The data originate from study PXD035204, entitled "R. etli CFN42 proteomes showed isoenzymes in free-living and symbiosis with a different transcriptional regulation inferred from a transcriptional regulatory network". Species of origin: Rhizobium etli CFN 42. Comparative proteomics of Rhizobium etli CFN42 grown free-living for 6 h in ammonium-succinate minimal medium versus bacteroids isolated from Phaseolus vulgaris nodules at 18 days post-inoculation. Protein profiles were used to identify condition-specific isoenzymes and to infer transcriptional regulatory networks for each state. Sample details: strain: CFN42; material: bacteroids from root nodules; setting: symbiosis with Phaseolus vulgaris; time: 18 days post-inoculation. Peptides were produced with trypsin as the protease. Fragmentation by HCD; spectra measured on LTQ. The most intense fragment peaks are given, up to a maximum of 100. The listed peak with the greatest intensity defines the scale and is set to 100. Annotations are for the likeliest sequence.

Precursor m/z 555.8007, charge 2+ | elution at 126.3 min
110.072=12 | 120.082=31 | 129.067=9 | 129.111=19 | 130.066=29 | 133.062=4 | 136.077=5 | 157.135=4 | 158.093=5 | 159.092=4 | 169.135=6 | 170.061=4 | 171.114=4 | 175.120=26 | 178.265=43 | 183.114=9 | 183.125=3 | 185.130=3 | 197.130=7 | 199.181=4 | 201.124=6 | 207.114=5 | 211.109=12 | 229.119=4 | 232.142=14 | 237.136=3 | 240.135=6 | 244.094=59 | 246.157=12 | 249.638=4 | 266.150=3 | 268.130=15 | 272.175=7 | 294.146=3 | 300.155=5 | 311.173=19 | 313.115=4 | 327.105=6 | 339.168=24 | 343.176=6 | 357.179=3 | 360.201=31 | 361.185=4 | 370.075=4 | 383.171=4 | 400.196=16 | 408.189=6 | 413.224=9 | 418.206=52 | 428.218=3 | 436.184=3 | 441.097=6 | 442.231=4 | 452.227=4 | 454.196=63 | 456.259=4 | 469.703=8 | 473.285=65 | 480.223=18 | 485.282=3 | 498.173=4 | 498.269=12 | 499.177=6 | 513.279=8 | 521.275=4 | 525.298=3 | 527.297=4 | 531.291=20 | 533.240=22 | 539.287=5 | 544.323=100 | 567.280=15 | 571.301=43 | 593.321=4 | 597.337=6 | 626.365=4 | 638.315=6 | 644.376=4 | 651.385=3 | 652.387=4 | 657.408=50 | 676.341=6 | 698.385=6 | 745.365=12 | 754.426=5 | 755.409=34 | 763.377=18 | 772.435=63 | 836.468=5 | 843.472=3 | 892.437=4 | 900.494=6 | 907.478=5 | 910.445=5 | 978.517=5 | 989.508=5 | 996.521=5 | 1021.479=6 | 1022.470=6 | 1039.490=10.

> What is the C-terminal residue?
Arginine (R).

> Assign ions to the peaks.
129.067: int(GA) | 157.135: int(LA-CO) | 158.093: y1-NH3 | 175.120: y1 | 183.114: a2 | 185.130: int(LA) | 201.124: int(DL-CO) | 211.109: b2 | 229.119: int(DL) | 240.135: a3 | 244.094: int(GAD) | 246.157: y2 | 268.130: b3 | 300.155: int(ADL) | 311.173: a4 | 339.168: b4 | 343.176: y3-NH3 | 357.179: int(GADL) | 360.201: y3 | 436.184: b5-H2O | 454.196: b5 | 456.259: y4-NH3 | 473.285: y4 | 527.297: y5-NH3 | 539.287: a6 | 544.323: y5 | 567.280: b6 | 638.315: b7 | 657.408: y6 | 754.426: y7-H2O | 755.409: y7-NH3 | 772.435: y7 | 843.472: y8 | 900.494: y9

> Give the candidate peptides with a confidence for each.
[Gln->pyro-Glu]-QVGADLALNAR - confident, 99%

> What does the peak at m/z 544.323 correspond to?
Assignment for m/z 544.323: y5, i.e. the last 5 residues (ALNAR), charge 1+.

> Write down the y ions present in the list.
y1, y2, y3, y4, y5, y6, y7, y8 and y9.